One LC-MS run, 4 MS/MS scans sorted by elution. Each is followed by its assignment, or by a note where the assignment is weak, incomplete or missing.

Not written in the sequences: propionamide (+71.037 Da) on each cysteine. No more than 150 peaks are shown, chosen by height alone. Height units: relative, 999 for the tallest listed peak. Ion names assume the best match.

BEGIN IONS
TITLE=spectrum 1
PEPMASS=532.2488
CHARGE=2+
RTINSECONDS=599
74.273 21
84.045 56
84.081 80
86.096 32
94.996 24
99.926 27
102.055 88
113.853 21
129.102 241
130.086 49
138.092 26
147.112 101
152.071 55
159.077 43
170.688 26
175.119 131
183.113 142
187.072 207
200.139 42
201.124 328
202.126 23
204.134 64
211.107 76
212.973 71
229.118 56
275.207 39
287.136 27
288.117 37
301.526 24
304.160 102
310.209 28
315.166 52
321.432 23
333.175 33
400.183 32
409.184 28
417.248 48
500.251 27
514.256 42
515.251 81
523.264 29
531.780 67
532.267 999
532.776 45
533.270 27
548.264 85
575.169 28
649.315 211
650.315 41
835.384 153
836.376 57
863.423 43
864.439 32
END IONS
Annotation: 147.112 is y1; 204.134 is y2; 333.175 is y3; 548.264 is y5; 649.315 is y6; 835.384 is y8; 229.118 is b2; 129.102 is y1-H2O; 130.086 is y1-NH3; 315.166 is y3-H2O; 409.184 is y8-H2O++; 211.107 is b2-H2O; 102.055 is a1; 201.124 is a2; 159.077 is int. GE-CO; 187.072 is int. GE; 288.117 is int. GET; 84.045 is imm. E-H2O; 84.081 is imm. K-NH3; 202.126 is a2 isotope; 650.315 is y6 isotope
First choice: EVGETSQEGK
How sure: confident
Mass error: +0.1 ppm | Explained intensity: 46% | Cleavages seen: 6 of 9 | Stretches of unproven order: E1-V2, G3-E4, S6-Q7

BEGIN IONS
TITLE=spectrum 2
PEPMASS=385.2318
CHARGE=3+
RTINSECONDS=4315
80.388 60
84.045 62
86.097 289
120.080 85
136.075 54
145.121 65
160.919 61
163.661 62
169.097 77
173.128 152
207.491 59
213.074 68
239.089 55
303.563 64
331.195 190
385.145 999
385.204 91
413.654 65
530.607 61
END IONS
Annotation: 331.195 is y3; 173.128 is a2; 169.097 is int. PA; 84.045 is imm. E-H2O; 86.097 is imm. L/I
First choice: SIPAVLEIPSK
How sure: tentative

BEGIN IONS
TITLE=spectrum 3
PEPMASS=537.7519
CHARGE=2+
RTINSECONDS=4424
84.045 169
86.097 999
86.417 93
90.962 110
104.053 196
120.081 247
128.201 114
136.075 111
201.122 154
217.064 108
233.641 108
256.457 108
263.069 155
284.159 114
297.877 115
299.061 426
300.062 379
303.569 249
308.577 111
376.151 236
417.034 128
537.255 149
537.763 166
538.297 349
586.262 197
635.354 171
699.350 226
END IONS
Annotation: 586.262 is y4; 699.350 is y5; 263.069 is b2; 376.151 is b3; 635.354 is y5-CH4SO; 86.097 is imm. L/I; 104.053 is imm. M; 136.075 is imm. Y
First choice: M[+15.9949]DILTYM[+15.9949]R
How sure: fairly confident
Mass error: +0.6 ppm | Explained intensity: 40% | Cleavages seen: 3 of 7 | Stretches of unproven order: M1-D2, T5-R8

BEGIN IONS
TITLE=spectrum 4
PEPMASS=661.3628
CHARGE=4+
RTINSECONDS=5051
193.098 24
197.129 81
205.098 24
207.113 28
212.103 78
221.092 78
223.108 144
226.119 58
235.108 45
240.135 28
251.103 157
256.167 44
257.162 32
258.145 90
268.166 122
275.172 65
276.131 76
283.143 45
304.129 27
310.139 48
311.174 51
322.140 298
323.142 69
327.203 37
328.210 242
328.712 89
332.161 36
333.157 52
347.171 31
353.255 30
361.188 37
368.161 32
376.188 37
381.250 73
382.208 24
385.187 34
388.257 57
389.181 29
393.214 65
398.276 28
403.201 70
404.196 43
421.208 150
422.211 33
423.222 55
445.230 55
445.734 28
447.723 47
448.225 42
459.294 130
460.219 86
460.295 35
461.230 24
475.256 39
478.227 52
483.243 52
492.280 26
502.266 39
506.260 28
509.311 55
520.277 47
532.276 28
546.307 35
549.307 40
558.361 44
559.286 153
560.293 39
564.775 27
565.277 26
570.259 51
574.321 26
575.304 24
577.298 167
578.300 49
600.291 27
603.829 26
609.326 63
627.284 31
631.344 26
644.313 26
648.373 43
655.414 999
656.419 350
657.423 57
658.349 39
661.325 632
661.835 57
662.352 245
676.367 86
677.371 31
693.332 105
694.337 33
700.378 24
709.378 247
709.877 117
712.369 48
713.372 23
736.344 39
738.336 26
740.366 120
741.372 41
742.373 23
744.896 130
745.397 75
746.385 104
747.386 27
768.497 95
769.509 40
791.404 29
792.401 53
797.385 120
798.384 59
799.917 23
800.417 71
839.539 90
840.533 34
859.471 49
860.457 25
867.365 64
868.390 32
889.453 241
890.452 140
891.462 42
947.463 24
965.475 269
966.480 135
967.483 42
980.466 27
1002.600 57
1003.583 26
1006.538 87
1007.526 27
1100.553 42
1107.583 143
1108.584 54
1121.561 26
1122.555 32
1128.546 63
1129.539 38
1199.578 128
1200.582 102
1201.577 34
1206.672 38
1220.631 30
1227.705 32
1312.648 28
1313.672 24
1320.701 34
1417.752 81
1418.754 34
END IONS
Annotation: 275.172 is y2; 388.257 is y3; 459.294 is y4; 558.361 is y5; 655.414 is y6; 328.210 is y6++; 768.497 is y7; 839.539 is y8; 1002.600 is y9; 1227.705 is y12; 251.103 is b2; 322.140 is b3; 421.208 is b4; 520.277 is b5; 577.298 is b6; 676.367 is b7; 257.162 is y2-H2O; 258.145 is y2-NH3; 304.129 is b3-H2O; 403.201 is b4-H2O; 502.266 is b5-H2O; 559.286 is b6-H2O; 223.108 is a2; 393.214 is a4; 492.280 is a5; 549.307 is a6; 648.373 is a7; 197.129 is int. VP; 207.113 is int. YA-CO; 226.119 is int. GPA; 235.108 is int. YA; 256.167 is int. VVG; 268.166 is int. IGP; 310.139 is int. PPD; 327.203 is int. AVVG; 332.161 is int. PAY; 381.250 is int. AIPV; 389.181 is int. GPAY; 423.222 is int. PPDI; 509.311 is int. PVALQ; 570.259 is int. PPDIM[+15.9949]; 627.284 is int. PPDIM[+15.9949]G; 323.142 is b3 isotope; 328.712 is y6++ isotope; 422.211 is b4 isotope; 460.295 is y4 isotope; 560.293 is b6-H2O isotope; 578.300 is b6 isotope; 656.419 is y6 isotope; 657.423 is y6 2nd isotope; 677.371 is b7 isotope
First choice: SYAVVGVPPDIM[+15.9949]GIGPAYAIPVALQK
How sure: confident
Mass error: +1.2 ppm | Explained intensity: 44% | Cleavages seen: 15 of 25 | Stretches of unproven order: S1-Y2, P8-I14, G15-A17, Q25-K26
Probable co-eluting peptide: YGFQAPNVTFIHGYIEK (3+), giving 221.092 is b2; 368.161 is b3; 609.326 is y5; 746.385 is y6; 859.471 is y7; 1006.538 is y8; 1107.583 is y9; 1320.701 is y11; 1417.752 is y12

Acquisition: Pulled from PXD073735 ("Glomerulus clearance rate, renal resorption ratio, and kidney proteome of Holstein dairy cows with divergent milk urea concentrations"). Sample: Bos taurus. Conditions of this sample: strain: German Holstein; material: kidney cortex and medulla; medium: total mixed ration, 15% crude protein. Proteolytic enzyme: trypsin. Mass spectrometer used: Q Exactive HF.